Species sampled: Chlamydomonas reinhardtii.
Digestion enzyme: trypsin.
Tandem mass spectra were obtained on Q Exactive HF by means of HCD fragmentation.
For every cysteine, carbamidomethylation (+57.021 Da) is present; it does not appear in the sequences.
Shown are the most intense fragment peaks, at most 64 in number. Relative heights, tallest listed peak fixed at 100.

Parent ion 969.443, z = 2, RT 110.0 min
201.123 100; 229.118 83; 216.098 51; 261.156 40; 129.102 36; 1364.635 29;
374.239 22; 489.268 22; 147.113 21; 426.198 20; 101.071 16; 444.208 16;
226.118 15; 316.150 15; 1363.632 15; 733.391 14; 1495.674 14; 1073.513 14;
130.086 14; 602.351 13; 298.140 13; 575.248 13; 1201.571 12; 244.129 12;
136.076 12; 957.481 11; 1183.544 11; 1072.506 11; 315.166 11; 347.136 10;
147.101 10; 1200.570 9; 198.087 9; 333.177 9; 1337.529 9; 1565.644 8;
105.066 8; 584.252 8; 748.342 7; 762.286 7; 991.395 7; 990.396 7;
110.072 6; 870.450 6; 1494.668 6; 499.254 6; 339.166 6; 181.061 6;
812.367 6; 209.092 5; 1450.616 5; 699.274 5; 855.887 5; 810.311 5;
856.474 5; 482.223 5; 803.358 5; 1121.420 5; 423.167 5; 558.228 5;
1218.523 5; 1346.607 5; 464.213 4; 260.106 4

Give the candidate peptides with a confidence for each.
{"DLSQMYQDSHMLDLNK": "high"}

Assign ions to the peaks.
147.113 is y1, 261.156 is y2, 374.239 is y3, 489.268 is y4, 602.351 is y5, 733.391 is y6, 870.450 is y7, 957.481 is y8, 1072.506 is y9, 1200.570 is y10, 1363.632 is y11, 1494.668 is y12, 229.118 is b2, 316.150 is b3, 444.208 is b4, 575.248 is b5, 129.102 is y1-H2O, 130.086 is y1-NH3, 244.129 is y2-NH3, 1183.544 is y10-NH3, 1346.607 is y11-NH3, 803.358 is y13-NH3++, 298.140 is b3-H2O, 426.198 is b4-H2O, 558.228 is b5-NH3, 201.123 is a2, 198.087 is internal-SQ-H2O, 216.098 is internal-SQ, 260.106 is internal-QM, 347.136 is internal-SQM, 423.167 is internal-QMY, 101.071 is immonium Q, 110.072 is immonium H, 136.076 is immonium Y, 1073.513 is y9 13C, 1201.571 is y10 13C

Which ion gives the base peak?
At m/z 201.123 the ion is a2, which denotes the first 2 residues (DL), charge 1+, minus CO.

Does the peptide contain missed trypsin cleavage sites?
It has none.

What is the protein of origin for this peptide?
Dynein alpha chain, flagellar outer arm (ODA11, Q39610), residues 207 to 222 (other genes whose proteins hold it: 1).